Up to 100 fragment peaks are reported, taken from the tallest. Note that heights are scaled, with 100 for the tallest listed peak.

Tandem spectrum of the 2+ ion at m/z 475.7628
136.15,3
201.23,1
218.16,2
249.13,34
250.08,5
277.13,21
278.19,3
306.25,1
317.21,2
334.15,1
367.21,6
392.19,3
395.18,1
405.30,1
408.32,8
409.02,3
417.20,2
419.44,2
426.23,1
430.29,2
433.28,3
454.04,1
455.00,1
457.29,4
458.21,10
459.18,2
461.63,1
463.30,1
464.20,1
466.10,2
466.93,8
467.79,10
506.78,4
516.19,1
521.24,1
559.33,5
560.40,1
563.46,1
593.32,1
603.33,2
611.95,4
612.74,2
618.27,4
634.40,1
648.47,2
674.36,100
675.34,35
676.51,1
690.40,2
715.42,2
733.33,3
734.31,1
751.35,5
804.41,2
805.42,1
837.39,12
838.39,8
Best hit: LYDELVAK
ID confidence: 99%
Runners-up: none found
Modified residues: none | Chemical formula: C44H71N9O14 | Precursor mass error: -1.1 ppm | Share of listed intensity explained: 66% | Cleavages seen: 5 of 7 | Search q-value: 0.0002 | Measured neutral mass: 949.511 Da
What each peak is:
y2 218.16
y5 559.33
y6 674.36
y7 837.39
b2 277.13
b3 392.19
b6 733.33
b7 804.41
a2 249.13
p-18(2+) 466.93
Imm-Y 136.15
y5 isotope 560.40
y6 isotope 675.34
b6 isotope 734.31
b7 isotope 805.42

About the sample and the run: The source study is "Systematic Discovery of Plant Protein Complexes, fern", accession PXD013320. The analysed material came from Ceratopteris richardii. The sample: run type: fraction series; material: frond extract; extract: native extract, size exclusion chromatography. Protein digestion was performed with trypsin. Recorded on Orbitrap Fusion. Low-resolution MS/MS; allow 0.5 m/z on fragment masses.